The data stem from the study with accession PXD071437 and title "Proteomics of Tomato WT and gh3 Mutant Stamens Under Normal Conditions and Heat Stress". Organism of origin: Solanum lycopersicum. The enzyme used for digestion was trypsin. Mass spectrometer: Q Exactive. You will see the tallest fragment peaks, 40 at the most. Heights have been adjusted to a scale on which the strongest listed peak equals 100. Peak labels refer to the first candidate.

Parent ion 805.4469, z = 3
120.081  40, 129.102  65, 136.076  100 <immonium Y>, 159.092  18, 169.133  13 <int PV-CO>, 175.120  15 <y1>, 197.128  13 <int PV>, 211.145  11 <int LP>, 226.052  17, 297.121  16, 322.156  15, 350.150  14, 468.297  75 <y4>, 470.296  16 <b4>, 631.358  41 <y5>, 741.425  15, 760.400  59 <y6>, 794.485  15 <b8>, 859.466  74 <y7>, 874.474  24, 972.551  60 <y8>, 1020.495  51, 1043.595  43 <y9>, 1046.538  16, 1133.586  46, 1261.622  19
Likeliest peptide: DLKLPVAGYATEIALVEYPPVR [high]
Modifications: none | Calculated mass: 2413.3257 Da | Error: -2.8 ppm | Source protein: RNA ligase/cyclic nucleotide phosphodiesterase family protein (LOC101251437, A0A3Q7F5W2) | Residues: 149-170 | Taxon: Solanum lycopersicum